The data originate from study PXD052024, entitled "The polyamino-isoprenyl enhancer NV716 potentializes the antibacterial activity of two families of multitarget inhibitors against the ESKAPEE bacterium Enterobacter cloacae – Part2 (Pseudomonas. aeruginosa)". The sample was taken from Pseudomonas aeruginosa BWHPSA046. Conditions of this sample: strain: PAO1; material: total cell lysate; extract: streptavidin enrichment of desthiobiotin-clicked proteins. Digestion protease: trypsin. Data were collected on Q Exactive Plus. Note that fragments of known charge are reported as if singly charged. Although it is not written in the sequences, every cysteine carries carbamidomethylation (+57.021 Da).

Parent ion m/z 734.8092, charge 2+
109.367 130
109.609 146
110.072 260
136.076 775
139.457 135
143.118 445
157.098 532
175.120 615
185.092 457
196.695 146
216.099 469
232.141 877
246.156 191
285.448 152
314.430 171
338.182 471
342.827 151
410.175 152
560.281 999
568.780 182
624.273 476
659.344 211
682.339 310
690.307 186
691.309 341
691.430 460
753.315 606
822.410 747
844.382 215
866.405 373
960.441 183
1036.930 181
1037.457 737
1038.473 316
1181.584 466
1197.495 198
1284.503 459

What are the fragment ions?
y1 175.120 | y2 232.141 | y5 624.273 | y6 753.315 | y7 866.405 | y9 1037.457 | y10 1197.495 | y11 1284.503 | b2 185.092 | a2 157.098 | imm(Y) 136.076

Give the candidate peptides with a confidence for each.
{"SPSCGNLENYDGR": "high"}

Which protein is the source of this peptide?
DUF523 domain-containing protein (ALP65_00248, A0A069QC51), residues 109 to 121 (shared; other genes: 3).

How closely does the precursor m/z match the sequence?
The theoretical value, m/z 734.8097, yields a relative error of -0.7 ppm.